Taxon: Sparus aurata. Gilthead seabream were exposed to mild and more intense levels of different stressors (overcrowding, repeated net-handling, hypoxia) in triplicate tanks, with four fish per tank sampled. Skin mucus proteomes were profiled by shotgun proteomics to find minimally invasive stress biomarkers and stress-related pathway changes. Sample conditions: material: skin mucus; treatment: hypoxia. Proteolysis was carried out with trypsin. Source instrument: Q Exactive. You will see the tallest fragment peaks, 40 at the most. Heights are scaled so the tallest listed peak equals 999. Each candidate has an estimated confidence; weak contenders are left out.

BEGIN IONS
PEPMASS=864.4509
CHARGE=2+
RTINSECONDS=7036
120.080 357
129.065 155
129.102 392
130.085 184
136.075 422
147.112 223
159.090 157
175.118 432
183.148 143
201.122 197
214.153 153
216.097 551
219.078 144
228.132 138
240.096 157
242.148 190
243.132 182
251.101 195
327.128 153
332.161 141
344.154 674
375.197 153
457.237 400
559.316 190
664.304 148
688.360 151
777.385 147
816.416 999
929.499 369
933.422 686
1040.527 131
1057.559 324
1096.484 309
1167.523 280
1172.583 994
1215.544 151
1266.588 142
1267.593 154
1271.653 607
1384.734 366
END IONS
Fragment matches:
175.118,y1 +R
375.197,y3 +AE
559.316,y5 +LA
688.360,y6 +E
816.416,y8 +GA
929.499,y9 +L
1057.559,y10 +Q
1172.583,y11 +D
1271.653,y12 +V
1384.734,y13 +L
216.097,b2 +SQ
344.154,b3 +Q
457.237,b4 +L
1040.527,b10
327.128,b3-NH3
129.065,int. GA
214.153,int. QL-CO
242.148,int. QL
243.132,int. EL
Assignment: SQQLVDQLGAELAAER
Posterior probability: 99%
Alternative assignments: none
Modifications: none
Calculated monoisotopic mass: 1726.8850 Da
Matched intensity: 60%
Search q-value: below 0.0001
Precursor neutral mass: 1726.887 Da
Residues the ladder does not order: S1-Q2, G9-A10, L12-A13, A14-E15
Likely interfering peptide: SMLEVAYPMENGMVR/2 at m/z 863.90, with b2 219.078, b3 332.161, y8 933.422, y9 1096.484, y10 1167.523, y11 1266.588